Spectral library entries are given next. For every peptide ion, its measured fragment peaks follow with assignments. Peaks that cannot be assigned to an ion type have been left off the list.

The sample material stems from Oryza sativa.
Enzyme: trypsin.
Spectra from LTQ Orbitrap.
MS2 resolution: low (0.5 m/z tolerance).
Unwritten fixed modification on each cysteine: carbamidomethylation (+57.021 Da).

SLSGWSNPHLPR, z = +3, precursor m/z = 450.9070
[173.22,118] [a2 or b4^2]
[201.06,51] [b2]
[270.13,33] [b3-H2O]
[288.03,38] [b3]
[503.82,72] [y8^2]
[522.54,92] [y4]
[532.24,143] [y9^2]
[566.90,151] [y10-H2O^2]
[575.79,999] [y10^2]
[619.43,88] [y5]
Confidence in the match: 99%

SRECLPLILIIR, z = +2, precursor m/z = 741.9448
[227.07,59] [b2-NH3]
[244.15,59] [b2]
[373.25,82] [b3]
[401.33,45] [y3]
[485.33,152] [b8^2]
[514.45,101] [y4]
[533.24,77] [b4]
[541.89,177] [b9^2]
[618.36,58] [a5]
[629.11,63] [b5-NH3]
[646.35,114] [b5]
[698.62,75] [y11^2]
[733.15,245] [prec-H2O^2]
[837.65,999] [y7]
[838.68,148] [y7 iso1]
[856.39,196] [b7]
[941.50,100] [a8]
[950.66,250] [y8]
[951.70,61] [y8 iso1]
[969.53,435] [b8]
[970.51,64] [b8 iso1]
[1082.53,440] [b9]
[1083.55,99] [b9 iso1]
[1110.66,236] [y9]
[1195.65,347] [b10]
[1196.70,80] [b10 iso1]
[1221.76,62] [y10-H2O]
[1239.81,332] [y10]
[1240.73,65] [y10 iso1]
[1308.72,453] [b11]
[1309.79,91] [b11 iso1]
Confidence in the match: 99%

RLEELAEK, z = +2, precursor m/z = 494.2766
[147.14,65] [y1]
[258.14,146] [y2-H2O]
[276.22,85] [y2]
[347.21,69] [y3]
[399.33,97] [b3]
[460.31,224] [y4]
[461.30,39] [y4 iso1]
[485.57,477] [prec-H2O^2]
[528.33,372] [b4]
[529.39,66] [b4 iso1]
[589.47,73] [y5]
[641.36,284] [b5]
[642.47,54] [b5 iso1]
[695.43,35] [b6-NH3]
[712.40,659] [b6]
[713.42,183] [b6 iso1]
[831.46,35] [y7]
[841.40,999] [b7]
[842.53,224] [b7 iso1]
Confidence in the match: 98%

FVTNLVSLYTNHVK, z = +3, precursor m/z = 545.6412
[219.02,49] [a2]
[247.00,55] [b2]
[530.96,31] [y9^2]
[644.43,27] [y11^2]
[694.92,999] [y12^2]
[735.49,41] [y13-H2O^2]
[961.45,29] [y8]
[1060.48,24] [y9]
Confidence in the match: 99%

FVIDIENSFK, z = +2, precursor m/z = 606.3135
[219.14,146] [a2]
[247.04,193] [b2]
[475.20,64] [b4]
[495.24,127] [y4]
[588.25,270] [b5]
[597.32,107] [prec-H2O^2]
[624.14,191] [y5]
[852.34,300] [y7]
[853.43,36] [y7 iso1]
[965.43,999] [y8]
[966.58,54] [y8 iso1]
Confidence in the match: 99%